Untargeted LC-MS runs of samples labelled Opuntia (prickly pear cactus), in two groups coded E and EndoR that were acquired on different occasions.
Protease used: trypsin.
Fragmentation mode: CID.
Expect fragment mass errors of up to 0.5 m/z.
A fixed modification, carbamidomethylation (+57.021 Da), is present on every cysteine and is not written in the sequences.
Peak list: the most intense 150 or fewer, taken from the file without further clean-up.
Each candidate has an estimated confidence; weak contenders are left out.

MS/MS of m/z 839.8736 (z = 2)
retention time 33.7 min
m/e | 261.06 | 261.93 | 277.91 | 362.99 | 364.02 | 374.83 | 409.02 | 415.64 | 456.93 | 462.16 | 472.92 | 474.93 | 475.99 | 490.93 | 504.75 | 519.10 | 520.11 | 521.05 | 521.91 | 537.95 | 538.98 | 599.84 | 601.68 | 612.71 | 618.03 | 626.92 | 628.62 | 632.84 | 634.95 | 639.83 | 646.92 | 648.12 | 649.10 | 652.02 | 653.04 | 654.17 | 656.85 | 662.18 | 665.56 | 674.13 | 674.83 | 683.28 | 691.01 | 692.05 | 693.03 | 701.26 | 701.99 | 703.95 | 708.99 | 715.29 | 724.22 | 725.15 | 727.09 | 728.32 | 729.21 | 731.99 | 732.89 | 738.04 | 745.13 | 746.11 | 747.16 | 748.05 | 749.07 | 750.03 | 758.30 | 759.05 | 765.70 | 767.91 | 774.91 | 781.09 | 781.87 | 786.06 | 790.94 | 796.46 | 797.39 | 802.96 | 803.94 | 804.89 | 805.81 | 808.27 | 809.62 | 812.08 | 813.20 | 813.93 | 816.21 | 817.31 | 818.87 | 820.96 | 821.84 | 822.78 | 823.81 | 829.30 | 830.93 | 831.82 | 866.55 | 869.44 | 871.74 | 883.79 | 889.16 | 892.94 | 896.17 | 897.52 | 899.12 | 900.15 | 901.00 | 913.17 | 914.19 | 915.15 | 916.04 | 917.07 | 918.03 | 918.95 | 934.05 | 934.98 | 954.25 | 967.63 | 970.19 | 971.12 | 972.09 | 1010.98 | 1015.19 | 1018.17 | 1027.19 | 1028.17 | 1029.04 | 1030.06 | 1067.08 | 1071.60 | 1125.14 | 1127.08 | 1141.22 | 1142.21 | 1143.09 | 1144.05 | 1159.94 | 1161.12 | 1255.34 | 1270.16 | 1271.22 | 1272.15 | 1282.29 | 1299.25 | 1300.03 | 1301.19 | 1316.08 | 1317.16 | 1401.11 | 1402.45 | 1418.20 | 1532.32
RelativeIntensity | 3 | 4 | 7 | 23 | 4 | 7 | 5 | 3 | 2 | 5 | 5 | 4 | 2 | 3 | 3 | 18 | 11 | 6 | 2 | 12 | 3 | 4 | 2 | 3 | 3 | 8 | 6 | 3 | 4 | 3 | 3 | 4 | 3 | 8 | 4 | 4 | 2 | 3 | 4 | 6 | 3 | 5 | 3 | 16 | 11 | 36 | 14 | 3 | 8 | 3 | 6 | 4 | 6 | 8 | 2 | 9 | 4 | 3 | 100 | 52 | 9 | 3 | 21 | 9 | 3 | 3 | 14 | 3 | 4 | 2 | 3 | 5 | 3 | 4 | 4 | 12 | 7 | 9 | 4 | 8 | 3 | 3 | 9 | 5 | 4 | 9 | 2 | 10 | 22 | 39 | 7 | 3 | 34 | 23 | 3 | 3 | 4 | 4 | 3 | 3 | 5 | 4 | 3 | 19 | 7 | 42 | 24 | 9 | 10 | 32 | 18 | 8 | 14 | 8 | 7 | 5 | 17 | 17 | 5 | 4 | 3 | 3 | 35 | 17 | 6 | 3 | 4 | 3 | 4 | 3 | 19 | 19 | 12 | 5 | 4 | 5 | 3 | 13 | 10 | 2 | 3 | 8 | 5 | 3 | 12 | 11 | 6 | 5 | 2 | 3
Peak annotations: 261.93 is y2, 277.91 is b2, 362.99 is y3, 364.02 is y3+i, 519.10 is y5, 537.95 is b4, 538.98 is b4+i, 634.95 is b5-NH3, 648.12 is y6, 652.02 is b5, 653.04 is b5+i, 691.01 is b6-H2O, 692.05 is b6-NH3, 701.26 is y14²⁺, 708.99 is b6, 727.09 is y7-H2O, 738.04 is a7, 745.13 is y7, 746.11 is y7+i, 749.07 is b7-NH3, 750.03 is b7-NH3+i, 816.21 is y8, 830.93 is prec-H2O²⁺, 896.17 is y9-NH3, 913.17 is y9, 914.19 is y9+i, 916.04 is b9-H2O, 917.07 is b9-NH3, 918.03 is b9-NH3+i, 934.05 is b9, 934.98 is b9+i, 970.19 is y10, 1027.19 is y11, 1028.17 is y11+i, 1141.22 is y12, 1270.16 is y13, 1271.22 is y13+i, 1299.25 is b13-NH3, 1316.08 is b13, 1317.16 is b13+i, 1532.32 is b15
ID: YNMENGGPAPEGVTDK 0.99
Modifications: none; Formula: C70H107N19O27S; Monoisotopic mass: 1677.7305 Da; Precursor mass error: +1.3 ppm